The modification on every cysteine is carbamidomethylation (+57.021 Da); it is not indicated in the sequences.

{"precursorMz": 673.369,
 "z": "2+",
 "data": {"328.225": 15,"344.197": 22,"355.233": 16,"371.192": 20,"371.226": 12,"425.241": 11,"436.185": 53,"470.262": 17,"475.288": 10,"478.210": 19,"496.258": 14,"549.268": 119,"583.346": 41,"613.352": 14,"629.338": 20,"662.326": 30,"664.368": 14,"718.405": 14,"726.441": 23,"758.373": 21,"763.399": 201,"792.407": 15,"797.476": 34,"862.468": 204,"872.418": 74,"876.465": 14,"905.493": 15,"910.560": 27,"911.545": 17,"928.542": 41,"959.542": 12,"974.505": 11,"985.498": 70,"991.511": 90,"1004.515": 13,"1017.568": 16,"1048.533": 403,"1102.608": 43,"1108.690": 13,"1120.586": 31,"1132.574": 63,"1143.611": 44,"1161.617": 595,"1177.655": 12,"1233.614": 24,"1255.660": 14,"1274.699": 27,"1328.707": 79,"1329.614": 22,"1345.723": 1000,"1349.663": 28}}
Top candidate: AILGEVK(+86.04)LCEK
Confidence: 90%
PTMs: hydroxyisobutyrylation on K7
Formula: C59H104N14O19S
Calculated monoisotopic mass: 1344.7323 Da
Share of listed intensity explained: 51%
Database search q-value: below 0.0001
Protein: Elongation factor 1-gamma (Eef1g, Q9D8N0)
Position in protein: 202-212
Explained peaks: 328.23 = internal K(+86.04)L | 355.23 = b4 | 436.19 = y3 | 496.26 = y7++ | 549.27 = y4 | 583.35 = b6 | 629.34 = y10-NH3++ | 664.37 = precursor-H2O++ | 763.40 = y5 | 797.48 = b7 | 862.47 = y6 | 910.56 = b8 | 991.51 = y7 | 1048.53 = y8 | 1143.61 = y9-H2O | 1161.62 = y9 | 1274.70 = y10

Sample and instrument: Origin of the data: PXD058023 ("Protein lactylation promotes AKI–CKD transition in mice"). The sample was prepared from Mus musculus. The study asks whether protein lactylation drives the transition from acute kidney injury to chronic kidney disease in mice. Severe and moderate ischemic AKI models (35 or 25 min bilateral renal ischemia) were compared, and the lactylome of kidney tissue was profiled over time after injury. Protease for the digest: trypsin. The measurements were made on timsTOF Pro. Fragment m/z values are singly charged equivalents where a charge could be assigned, and as recorded otherwise.